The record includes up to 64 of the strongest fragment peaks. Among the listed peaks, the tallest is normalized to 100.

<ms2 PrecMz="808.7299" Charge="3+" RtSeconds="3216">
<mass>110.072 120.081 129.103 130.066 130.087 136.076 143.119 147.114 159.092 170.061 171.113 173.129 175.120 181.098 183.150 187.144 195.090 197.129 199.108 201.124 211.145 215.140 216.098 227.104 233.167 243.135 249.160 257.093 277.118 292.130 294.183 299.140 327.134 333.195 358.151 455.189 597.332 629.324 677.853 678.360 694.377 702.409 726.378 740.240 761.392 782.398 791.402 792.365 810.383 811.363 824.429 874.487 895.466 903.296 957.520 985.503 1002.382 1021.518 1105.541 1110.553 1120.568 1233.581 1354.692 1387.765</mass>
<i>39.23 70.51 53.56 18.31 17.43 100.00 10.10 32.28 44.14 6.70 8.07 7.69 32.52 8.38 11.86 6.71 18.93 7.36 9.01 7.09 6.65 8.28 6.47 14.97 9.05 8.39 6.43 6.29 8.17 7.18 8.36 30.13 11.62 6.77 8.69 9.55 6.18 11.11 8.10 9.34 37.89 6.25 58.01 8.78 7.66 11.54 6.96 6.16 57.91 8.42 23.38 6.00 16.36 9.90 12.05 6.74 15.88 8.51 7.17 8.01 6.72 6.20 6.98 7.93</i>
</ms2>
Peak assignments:
110.072  Imm-H
120.081  Imm-F
136.076  Imm-Y
175.120  y1
187.144  IT-CO internal
197.129  IT-H2O internal
199.108  EP-CO internal
215.140  IT internal
227.104  EP internal
243.135  EL internal
277.118  FE internal
292.130  YQ internal
299.140  a2
327.134  b2
455.189  b3
629.324  y12^2
677.853  y13^2
678.360  y13^2 isotope
694.377  y14-CH4SO^2
726.378  y14^2
761.392  y8
782.398  y15-NH3^2
874.487  y9
957.520  y10-CH4SO
985.503  y18^2
1021.518  y10
1120.568  y11
1354.692  y13
Assignment: YYQFELEPPHVM(ox)ITATAAGNR (firm, 99%)
Calculated monoisotopic mass: 2423.1580 Da | Bond coverage: 10 of 20 | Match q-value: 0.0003 | Precursor neutral mass: 2423.168 Da

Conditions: Protease used: trypsin. Precursor fragmentation: HCD.